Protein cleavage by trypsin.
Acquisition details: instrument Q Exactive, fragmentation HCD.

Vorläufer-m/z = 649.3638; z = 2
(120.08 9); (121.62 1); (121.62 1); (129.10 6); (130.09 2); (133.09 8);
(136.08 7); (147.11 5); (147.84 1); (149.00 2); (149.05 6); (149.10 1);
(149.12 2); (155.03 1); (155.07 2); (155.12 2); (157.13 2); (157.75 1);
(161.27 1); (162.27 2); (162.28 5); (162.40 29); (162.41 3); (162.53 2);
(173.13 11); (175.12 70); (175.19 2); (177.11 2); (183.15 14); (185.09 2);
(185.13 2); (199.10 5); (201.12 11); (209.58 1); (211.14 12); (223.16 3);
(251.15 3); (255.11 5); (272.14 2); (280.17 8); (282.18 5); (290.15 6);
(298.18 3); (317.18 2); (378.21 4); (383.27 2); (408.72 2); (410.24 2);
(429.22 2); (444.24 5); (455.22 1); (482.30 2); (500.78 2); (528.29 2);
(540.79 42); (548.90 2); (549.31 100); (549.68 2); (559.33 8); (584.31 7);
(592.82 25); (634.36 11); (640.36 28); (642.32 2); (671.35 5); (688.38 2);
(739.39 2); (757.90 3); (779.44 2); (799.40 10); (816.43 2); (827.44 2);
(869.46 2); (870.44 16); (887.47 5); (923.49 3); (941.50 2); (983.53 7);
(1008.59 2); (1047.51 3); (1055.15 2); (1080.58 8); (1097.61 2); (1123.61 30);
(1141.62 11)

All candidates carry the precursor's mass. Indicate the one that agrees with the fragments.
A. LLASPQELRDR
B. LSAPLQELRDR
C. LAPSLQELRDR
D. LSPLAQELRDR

Final answer: D, LSPLAQELRDR.

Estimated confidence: 99%
Peak annotations: 157.13 = LA-CO internal | 173.13 = a2 | 175.12 = y1 | 183.15 = PL-CO internal | 185.09 = SP internal | 185.13 = LA internal | 201.12 = b2 | 211.14 = PL internal | 272.14 = y2-H2O | 280.17 = b3-H2O | 282.18 = PLA internal | 290.15 = y2 | 298.18 = b3 | 408.72 = y6^2 | 410.24 = PLAQ internal | 429.22 = y3-NH3 | 444.24 = y7^2 | 482.30 = b5 | 500.78 = y8^2 | 540.79 = y9-NH3^2 | 549.31 = y9^2 | 559.33 = y4 | 584.31 = y10-NH3^2 | 592.82 = y10^2 | 640.36 = p-H2O^2 | 671.35 = y5-NH3 | 688.38 = y5 | 739.39 = b7 | 799.40 = y6-NH3 | 816.43 = y6 | 869.46 = y7-H2O | 870.44 = y7-NH3 | 887.47 = y7 | 983.53 = y8-NH3 | 1008.59 = b9 | 1080.58 = y9-NH3 | 1097.61 = y9 | 1123.61 = b10